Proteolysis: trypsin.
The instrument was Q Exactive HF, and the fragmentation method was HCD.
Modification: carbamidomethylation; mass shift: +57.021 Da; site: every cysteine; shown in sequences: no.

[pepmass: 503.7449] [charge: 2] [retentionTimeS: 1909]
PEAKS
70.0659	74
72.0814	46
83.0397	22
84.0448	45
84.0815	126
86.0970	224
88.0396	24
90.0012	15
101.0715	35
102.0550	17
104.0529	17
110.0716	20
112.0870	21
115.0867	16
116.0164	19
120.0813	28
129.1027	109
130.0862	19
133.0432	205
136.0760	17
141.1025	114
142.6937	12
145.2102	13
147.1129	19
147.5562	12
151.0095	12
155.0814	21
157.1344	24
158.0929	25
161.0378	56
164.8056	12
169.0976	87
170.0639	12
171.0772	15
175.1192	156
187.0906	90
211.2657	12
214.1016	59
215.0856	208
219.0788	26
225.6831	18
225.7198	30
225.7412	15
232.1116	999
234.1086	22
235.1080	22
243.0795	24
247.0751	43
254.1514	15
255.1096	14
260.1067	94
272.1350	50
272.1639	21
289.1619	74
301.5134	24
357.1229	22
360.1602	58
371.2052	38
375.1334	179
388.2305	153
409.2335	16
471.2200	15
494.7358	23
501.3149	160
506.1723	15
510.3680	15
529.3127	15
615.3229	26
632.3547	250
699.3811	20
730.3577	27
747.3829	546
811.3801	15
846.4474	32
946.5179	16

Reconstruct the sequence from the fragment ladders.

The precursor ion (m/z 503.7449, charge 2+) has a neutral mass of 1005.475 Da.

y ions read from the C-terminal end; the starting point is water plus a proton (19.018):
y1 175.1192: +156.1014 = R
y2 289.1619: +114.0427 = N
y3 388.2305: +99.0686 = V
y4 501.3149: +113.0844 = L/I
y5 632.3547: +131.0398 = M
y6 747.3829: +115.0282 = D
y7 846.4474: +99.0645 = V
Difference between MH+ and the last y ion: 160.04 = C(+57.02)

Take a proton (1.007) as the start and read the b series from the N-terminus:
b2 260.1067: +259.0994 = a gap that may be C(+57.02) + V, or M + Q (this step gives no order)
b3 375.1334: +115.0267 = D
b4 506.1723: +131.0389 = M

Match: CVDMIVNR, calculated mass 1005.474 Da. The ladders do not distinguish L from I.

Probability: 99%
Peak annotations: imm(V) at 72.08 | imm(L/I) at 86.10 | imm(D) at 88.04 | imm(M) at 104.05 | imm(R-NH3) at 112.09 | a1 at 133.04 | y1-NH3 at 158.09 | y1 at 175.12 | internal DM-CO at 219.08 | a2 at 232.11 | internal DM at 247.08 | b2 at 260.11 | y2-NH3 at 272.14 | y2 at 289.16 | b3-H2O at 357.12 | internal DMI at 360.16 | y3-NH3 at 371.21 | b3 at 375.13 | y3 at 388.23 | p-H2O++ at 494.74 | y4 at 501.31 | b4 at 506.17 | y5-NH3 at 615.32 | y5 at 632.35 | y6-NH3 at 730.36 | y6 at 747.38 | y7 at 846.45